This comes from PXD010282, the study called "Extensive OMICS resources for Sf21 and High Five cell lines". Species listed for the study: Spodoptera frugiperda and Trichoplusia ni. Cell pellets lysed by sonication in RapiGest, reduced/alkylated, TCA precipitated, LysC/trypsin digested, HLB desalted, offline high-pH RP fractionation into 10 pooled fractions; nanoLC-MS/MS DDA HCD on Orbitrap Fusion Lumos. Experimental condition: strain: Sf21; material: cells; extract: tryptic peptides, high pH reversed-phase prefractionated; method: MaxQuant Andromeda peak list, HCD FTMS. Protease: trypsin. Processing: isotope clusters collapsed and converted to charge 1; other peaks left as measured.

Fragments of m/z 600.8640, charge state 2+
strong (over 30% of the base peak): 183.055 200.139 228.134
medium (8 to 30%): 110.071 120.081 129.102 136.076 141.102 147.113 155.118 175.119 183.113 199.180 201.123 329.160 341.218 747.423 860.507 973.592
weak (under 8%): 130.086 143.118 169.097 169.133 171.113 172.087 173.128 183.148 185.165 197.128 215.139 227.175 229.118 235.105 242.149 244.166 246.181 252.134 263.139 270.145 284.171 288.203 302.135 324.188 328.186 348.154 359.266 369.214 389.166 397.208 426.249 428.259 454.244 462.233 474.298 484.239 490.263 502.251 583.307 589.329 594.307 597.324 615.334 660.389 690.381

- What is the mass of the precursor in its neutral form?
  With 1.00728 as the proton mass, (m/z − 1.00728) × 2 = 1199.713 Da.

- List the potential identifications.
  NILLSSVDLVK (99%)

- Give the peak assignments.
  {"129.102": "y1-H2O", "130.086": "y1-NH3", "147.113": "y1", "173.128": "internal LS-CO", "183.113": "internal LS-H2O", "199.180": "internal IL-CO", "200.139": "a2", "201.123": "internal LS", "227.175": "internal IL", "228.134": "b2", "229.118": "internal DL", "246.181": "y2", "302.135": "internal SVD", "324.188": "b3-NH3", "328.186": "internal VDL", "341.218": "b3", "359.266": "y3", "389.166": "internal SSVD", "660.389": "y6", "747.423": "y7", "860.507": "y8", "973.592": "y9"}

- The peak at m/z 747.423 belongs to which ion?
  At m/z 747.423 the ion is y7, which denotes the last 7 residues (SSVDLVK), charge 1+.

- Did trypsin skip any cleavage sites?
  Missed sites: 0.

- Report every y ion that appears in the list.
  y1, y2, y3, y6, y7, y8 and y9.

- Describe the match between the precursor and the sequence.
  Since the calculated m/z is 600.8635, the error works out to +0.8 ppm.